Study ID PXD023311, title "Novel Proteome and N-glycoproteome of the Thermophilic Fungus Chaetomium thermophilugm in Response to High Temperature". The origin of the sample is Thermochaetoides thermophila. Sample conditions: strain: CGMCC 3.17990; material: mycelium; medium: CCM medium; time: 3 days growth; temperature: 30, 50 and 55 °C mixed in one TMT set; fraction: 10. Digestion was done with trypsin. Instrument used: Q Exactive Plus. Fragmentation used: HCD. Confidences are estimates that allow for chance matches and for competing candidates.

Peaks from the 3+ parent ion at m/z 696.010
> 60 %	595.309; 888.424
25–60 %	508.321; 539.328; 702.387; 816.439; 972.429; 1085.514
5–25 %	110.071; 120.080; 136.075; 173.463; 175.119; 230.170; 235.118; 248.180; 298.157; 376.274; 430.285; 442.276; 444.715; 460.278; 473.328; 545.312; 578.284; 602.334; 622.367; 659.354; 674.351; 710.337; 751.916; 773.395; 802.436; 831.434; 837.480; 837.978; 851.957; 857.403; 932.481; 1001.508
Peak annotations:
y1: 175.119
y4: 595.309
y4^2+: 298.157
y5: 710.337
y6: 857.403
y7: 972.429
y8: 1085.514
b2: 430.285
b3: 545.312
b4: 602.334
b5: 659.354
b6: 773.395
b7: 888.424
b8: 1001.508
y4-17: 578.284
int. PH: 235.118
Imm-H: 110.071
Imm-F: 120.080
cleaved tag: 230.170
Sequences that fit:
  [+229.1629]-SIN[+0.9840]GGNDILDFDPHWR	0.99
Modified residues: a TMT 6/10/11-plex tag on the N-terminus and deamidation on N3 | Theoretical neutral mass: 2085.0119 Da | Bond coverage: 12 of 15 | Source protein: Mannosyl-oligosaccharide glucosidase (CTHT_0005930, G0RY98) | Species: Chaetomium thermophilum | Order taken from the database: S1-I2, P13-W15